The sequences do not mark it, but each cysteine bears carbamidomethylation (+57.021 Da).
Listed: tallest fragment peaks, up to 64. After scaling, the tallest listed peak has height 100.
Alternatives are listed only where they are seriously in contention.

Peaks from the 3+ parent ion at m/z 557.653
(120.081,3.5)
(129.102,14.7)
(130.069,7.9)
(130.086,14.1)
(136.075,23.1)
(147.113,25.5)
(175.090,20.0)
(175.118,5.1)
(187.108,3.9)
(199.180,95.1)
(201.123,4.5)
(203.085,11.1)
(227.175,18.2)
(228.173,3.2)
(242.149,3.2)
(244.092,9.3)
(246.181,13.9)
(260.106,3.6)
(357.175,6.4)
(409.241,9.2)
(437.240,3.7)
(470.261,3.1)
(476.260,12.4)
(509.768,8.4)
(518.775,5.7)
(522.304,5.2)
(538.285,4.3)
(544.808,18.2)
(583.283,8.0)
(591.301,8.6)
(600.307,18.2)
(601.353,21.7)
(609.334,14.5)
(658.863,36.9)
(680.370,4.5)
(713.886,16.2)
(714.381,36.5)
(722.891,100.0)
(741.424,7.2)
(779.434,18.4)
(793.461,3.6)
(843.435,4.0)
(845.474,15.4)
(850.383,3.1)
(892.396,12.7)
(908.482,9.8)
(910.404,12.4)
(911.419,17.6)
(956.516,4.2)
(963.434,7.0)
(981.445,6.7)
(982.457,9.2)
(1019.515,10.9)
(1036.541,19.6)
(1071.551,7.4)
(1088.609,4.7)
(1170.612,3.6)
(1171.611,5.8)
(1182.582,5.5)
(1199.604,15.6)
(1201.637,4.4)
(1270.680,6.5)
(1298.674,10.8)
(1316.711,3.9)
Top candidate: LIQDISRPPLEYVK, 99%
Mods: none
Chemical formula: C77H127N19O22
Theoretical neutral mass: 1669.9403 Da
Assignments: [(129.102, "y1-H2O"), (130.086, "y1-NH3"), (136.075, "immonium Y"), (147.113, "y1"), (199.180, "a2"), (201.123, "int IS"), (227.175, "b2"), (242.149, "int IQ"), (244.092, "int QD"), (246.181, "y2"), (357.175, "int IQD"), (409.241, "y3"), (437.240, "int PPLE"), (470.261, "b4"), (538.285, "y4"), (544.808, "y9 2+"), (601.353, "y10 2+"), (658.863, "y11 2+"), (713.886, "y12-H2O 2+"), (714.381, "y12-NH3 2+"), (722.891, "y12 2+"), (779.434, "y13 2+"), (845.474, "y7"), (1088.609, "y9"), (1316.711, "y11")]

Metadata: Sample source (organism): Homo sapiens. Fragmentation: HCD.